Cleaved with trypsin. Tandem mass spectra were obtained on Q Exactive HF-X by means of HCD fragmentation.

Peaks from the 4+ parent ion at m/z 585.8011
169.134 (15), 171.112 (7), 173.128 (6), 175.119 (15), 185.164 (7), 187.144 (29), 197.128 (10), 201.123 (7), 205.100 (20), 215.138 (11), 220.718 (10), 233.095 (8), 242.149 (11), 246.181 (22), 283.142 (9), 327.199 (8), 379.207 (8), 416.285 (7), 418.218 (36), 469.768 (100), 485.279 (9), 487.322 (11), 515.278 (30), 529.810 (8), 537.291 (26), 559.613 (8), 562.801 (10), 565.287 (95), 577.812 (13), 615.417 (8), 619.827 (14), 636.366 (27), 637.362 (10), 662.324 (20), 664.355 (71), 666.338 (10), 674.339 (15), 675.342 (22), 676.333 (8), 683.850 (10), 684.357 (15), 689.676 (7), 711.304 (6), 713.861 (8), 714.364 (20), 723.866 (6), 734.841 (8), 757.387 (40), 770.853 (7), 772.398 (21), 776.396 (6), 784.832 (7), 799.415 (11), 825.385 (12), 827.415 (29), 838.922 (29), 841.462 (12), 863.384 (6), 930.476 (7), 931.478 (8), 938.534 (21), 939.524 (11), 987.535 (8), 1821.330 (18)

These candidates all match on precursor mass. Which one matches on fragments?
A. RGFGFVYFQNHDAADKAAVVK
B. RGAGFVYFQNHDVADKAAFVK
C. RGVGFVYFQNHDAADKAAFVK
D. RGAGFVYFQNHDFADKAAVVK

RGFGFVYFQNHDAADKAAVVK, labeled A.

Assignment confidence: 0.99
Fragment ions: 246.18 y2 | 173.13 y3^2 | 416.29 y4 | 487.32 y5 | 615.42 y6 | 987.54 y10 | 562.80 y11^2 | 619.83 y12^2 | 683.85 y13^2 | 757.39 y14^2 | 838.92 y15^2 | 559.61 y15^3 | 418.22 b4 | 565.29 b5 | 283.14 b5^2 | 664.36 b6 | 827.42 b7 | 734.84 b12^2 | 863.38 b15^2 | 485.28 y10-H2O^2 | 675.34 y13-NH3^2 | 537.29 a5 | 171.11 internal AV | 242.15 internal AAV | 684.36 y13^2 iso1